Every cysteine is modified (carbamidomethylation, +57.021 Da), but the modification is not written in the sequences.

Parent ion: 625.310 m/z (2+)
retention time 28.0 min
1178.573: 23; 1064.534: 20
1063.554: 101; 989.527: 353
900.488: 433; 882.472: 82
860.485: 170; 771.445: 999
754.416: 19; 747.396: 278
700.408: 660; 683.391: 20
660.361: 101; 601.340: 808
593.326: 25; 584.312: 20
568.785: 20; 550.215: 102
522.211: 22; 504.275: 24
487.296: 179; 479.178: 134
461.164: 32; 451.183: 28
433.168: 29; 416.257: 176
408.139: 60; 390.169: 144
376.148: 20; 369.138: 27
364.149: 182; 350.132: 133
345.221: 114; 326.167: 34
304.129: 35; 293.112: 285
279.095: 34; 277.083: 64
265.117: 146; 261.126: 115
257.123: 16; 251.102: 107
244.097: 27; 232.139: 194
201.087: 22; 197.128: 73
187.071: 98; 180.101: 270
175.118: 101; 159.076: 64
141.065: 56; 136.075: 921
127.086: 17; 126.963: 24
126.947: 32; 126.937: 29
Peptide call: ADYEAVNAALGR
Certainty: tentative
Alternative assignments: ADYEAVNAAIGR - tentative
Neutral mass: 1248.605 Da
Annotation, assuming the first: y8 = 771.45; imm Y = 136.08; y6 = 601.34; y7 = 700.41; y9 = 900.49; YE internal = 293.11; y2 = 232.14; YEA internal = 364.15; y5 = 487.30; y4 = 416.26; YE-CO internal = 265.12; b4 = 479.18; b3 = 350.13; y3 = 345.22; DY-CO internal = 251.10; b5 = 550.22; y10 = 1063.55; y1 = 175.12; b2 = 187.07; y9-H2O = 882.47; a2 = 159.08; DYE internal = 408.14; DY internal = 279.10; b4-H2O = 461.16; a4 = 451.18; y11 = 1178.57; EA internal = 201.09; y6-NH3 = 584.31; y7-NH3 = 683.39; y8-NH3 = 754.42; NAA internal = 257.12

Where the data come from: Digest: trypsin. Frag. method: HCD.